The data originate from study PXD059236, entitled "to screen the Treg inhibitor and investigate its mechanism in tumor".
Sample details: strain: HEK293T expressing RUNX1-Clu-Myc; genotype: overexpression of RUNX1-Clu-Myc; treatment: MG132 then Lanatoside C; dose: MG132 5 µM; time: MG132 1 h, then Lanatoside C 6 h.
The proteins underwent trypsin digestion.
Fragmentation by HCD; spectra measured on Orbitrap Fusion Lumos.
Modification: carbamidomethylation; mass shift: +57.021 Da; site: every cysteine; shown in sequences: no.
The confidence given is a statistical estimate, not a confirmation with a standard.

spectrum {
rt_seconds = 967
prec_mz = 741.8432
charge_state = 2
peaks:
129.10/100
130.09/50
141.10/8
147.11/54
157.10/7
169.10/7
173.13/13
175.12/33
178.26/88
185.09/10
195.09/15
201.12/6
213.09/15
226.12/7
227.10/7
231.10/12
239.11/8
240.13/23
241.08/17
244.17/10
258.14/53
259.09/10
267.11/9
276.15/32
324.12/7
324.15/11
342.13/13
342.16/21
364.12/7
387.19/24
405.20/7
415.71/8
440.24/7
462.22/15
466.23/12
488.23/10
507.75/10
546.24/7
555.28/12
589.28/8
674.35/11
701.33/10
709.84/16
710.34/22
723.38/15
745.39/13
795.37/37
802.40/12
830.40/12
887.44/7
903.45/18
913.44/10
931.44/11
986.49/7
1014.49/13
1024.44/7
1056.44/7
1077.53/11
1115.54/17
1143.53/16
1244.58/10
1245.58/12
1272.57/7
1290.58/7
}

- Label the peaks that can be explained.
  y1-H2O: 129.10
y1-NH3: 130.09
y1: 147.11
y2-H2O: 258.14
y2: 276.15
b3-H2O: 324.15
b3: 342.16
y3-H2O: 387.19
y3: 405.20
b7^2: 415.71
b8^2: 466.23
y4-CH4SO: 488.23
b5: 555.28
y5-CH4SO: 589.28
p-CH4SO^2: 709.84
p-CH4SO^2 iso1: 710.34
b7: 830.40
a8: 903.45
b8-H2O: 913.44
b8: 931.44
b9-CH4SO: 1014.49
y9-CH4SO: 1077.53
b10-CH4SO: 1143.53
b11-CH4SO: 1272.57

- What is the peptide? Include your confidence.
  FGHGRFQTM(ox)EEK
Est. probability: 99%

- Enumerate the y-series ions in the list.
  y1, y2 and y3.

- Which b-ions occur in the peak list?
  b3, b5, b7 and b8.

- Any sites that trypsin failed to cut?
  No cut occurred after R5, so the count is 1.

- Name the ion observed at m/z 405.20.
  The peak at m/z 405.20 belongs to y3, i.e. the last 3 residues (EEK), charge 1+.